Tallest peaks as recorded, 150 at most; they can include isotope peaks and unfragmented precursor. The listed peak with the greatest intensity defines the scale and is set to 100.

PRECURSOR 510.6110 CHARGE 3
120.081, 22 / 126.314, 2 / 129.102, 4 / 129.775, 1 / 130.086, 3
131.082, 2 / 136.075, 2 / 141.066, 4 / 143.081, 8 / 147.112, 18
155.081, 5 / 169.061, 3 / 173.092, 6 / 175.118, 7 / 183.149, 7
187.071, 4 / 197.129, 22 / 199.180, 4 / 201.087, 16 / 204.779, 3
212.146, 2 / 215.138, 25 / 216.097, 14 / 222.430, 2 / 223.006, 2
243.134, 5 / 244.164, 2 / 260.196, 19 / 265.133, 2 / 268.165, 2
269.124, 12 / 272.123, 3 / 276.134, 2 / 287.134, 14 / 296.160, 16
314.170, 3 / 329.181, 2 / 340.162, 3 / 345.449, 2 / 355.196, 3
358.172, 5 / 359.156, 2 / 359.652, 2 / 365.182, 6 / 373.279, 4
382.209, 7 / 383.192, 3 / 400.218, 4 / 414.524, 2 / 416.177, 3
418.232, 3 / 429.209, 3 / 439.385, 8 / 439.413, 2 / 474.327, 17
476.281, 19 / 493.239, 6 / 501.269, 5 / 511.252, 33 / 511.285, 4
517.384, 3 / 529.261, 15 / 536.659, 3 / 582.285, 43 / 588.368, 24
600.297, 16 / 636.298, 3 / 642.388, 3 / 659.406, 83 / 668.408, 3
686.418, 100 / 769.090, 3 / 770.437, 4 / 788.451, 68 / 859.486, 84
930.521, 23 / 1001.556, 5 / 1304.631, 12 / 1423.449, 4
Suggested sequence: ELASQAAAEANTLLK (confidence 0.99)
PTMs: none
Chemical formula: C65H112N18O24
Theoretical neutral mass: 1528.8097 Da
Error: +1.0 ppm
Share of listed intensity explained: 62%
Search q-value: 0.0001
Fragment matches: 129.102 = y1-H2O, 130.086 = y1-NH3, 143.081 = internal-AA, 147.112 = y1, 173.092 = internal-AE-CO, 201.087 = internal-AE, 215.138 = a2, 216.097 = internal-SQ, 243.134 = b2, 260.196 = y2, 269.124 = internal-ASQ-H2O, 272.123 = internal-AAE, 287.134 = internal-ASQ, 296.160 = b3-H2O, 314.170 = b3, 329.181 = internal-NTL, 358.172 = internal-ASQA, 373.279 = y3, 383.192 = b4-H2O, 400.218 = internal-LASQ, 416.177 = internal-EANT, 474.327 = y4, 529.261 = b5, 582.285 = b6-H2O, 588.368 = y5, 600.297 = b6, 659.406 = y6, 770.437 = y7-H2O, 788.451 = y7, 859.486 = y8, 930.521 = y9, 1001.556 = y10

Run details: Taxonomy: Arabidopsis thaliana. Experimental condition: strain: Col-0; extract: anti-YFP co-immunoprecipitate. Digestion of the proteins employed trypsin. The instrument in this experiment was Q Exactive. Where isotope peaks gave a fragment's charge, it was converted to its singly charged m/z.